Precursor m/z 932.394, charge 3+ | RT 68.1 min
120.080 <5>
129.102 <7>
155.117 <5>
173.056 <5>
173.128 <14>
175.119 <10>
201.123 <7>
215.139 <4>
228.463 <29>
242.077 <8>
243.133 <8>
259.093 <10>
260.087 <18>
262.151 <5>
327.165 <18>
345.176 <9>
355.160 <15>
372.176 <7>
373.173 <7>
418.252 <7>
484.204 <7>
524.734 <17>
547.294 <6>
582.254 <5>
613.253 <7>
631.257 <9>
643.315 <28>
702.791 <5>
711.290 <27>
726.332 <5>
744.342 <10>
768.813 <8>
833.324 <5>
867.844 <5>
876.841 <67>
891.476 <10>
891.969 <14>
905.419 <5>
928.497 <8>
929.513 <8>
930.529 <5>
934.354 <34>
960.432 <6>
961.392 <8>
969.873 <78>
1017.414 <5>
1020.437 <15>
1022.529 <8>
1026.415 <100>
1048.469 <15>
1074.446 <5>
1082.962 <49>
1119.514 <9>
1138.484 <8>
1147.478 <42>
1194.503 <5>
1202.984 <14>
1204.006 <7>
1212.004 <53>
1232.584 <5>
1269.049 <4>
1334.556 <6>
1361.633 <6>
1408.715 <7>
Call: GDSIEEILADSEDEEDNEEEERSR
Estimated probability: 99%
Calculated mass: 2794.1537 Da
Bond coverage: 18 of 23
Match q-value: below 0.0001
Organism: Homo sapiens
Precursor neutral mass: 2794.160 Da
Annotated peaks: b2 = 173.056 | int(SI-CO) = 173.128 | y1 = 175.119 | int(SI) = 201.123 | int(IE-CO) = 215.139 | b3-H2O = 242.077 | int(IE) = 243.133 | int(EE) = 259.093 | b3 = 260.087 | y2 = 262.151 | a4 = 345.176 | b4-H2O = 355.160 | int(IEE) = 372.176 | b4 = 373.173 | y3 = 418.252 | b5-H2O = 484.204 | y8(2+) = 524.734 | y4 = 547.294 | y9(2+) = 582.254 | b6-H2O = 613.253 | b6 = 631.257 | y11(2+) = 711.290 | b7-H2O = 726.332 | b7 = 744.342 | y12(2+) = 768.813 | y13(2+) = 833.324 | y14-H2O(2+) = 867.844 | y14(2+) = 876.841 | y15(2+) = 934.354 | y16(2+) = 969.873 | y17-H2O(2+) = 1017.414 | y17(2+) = 1026.415 | y8 = 1048.469 | y18-NH3(2+) = 1074.446 | y18(2+) = 1082.962 | y19-H2O(2+) = 1138.484 | y19(2+) = 1147.478 | y20-H2O(2+) = 1202.984 | y20(2+) = 1212.004

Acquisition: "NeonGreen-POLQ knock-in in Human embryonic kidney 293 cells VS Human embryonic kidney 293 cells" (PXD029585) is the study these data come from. Organism(s): Homo sapiens. Sample conditions: strain: HEK-293T; material: nuclear extract; extract: mNeonGreen-Trap immunoprecipitation. Digested with trypsin. Precursors were fragmented using HCD; instrument: Orbitrap Exploris 480.